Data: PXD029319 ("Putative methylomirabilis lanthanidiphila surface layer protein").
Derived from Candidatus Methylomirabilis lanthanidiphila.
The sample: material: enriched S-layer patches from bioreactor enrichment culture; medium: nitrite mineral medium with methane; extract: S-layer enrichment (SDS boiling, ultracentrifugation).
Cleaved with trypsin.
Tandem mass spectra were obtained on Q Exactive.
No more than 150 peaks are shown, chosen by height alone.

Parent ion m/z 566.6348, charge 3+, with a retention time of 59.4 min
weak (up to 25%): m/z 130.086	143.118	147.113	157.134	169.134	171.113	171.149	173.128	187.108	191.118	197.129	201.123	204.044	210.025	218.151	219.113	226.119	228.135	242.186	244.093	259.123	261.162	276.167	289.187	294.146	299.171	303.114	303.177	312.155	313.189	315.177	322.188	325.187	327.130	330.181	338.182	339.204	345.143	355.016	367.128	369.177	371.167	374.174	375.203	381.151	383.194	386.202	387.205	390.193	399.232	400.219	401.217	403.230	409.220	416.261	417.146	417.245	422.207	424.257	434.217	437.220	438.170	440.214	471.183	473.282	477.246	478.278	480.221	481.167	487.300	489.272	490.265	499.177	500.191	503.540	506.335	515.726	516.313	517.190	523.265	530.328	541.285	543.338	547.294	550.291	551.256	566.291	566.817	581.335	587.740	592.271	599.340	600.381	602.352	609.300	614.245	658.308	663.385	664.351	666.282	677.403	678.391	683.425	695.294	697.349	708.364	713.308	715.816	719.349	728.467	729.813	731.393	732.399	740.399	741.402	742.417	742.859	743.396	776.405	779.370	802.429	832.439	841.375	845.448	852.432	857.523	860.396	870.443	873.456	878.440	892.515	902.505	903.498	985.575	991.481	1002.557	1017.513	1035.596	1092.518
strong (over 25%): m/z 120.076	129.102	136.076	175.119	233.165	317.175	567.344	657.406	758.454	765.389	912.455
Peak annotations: 175.119 [y1], 244.093 [b3], 303.177 [y3], 312.155 [internal-DPV], 313.189 [internal-ALGA], 325.187 [internal-PVQ], 327.130 [b4-H2O], 345.143 [b4], 369.177 [internal-GDPV], 386.202 [internal-QVTG], 387.205 [internal-QVTG 13C], 399.232 [y4-NH3], 416.261 [y4], 424.257 [internal-PVQV], 440.214 [internal-DPVQ], 487.300 [y5], 499.177 [b6-H2O], 517.190 [b6], 600.381 [y6], 614.245 [b7], 657.406 [y7], 695.294 [b8-H2O], 713.308 [b8], 758.454 [y8], 841.375 [b9], 857.523 [y9], 985.575 [y10]
Proposed sequence: DGATGDPVQVTGLALGAR
ID confidence: almost certain, 99%
Modifications: none; Calculated mass: 1696.8744 Da; Share of listed intensity explained: 22%; Protein match: IPTL-CTERM protein sorting domain-containing protein (MELA_00855, A0A564ZIL9); Species: Candidatus Methylomirabilis; Cleavage: one end was not made by the enzyme; Order taken from the database: D1-A3, G5-D6, G16-A17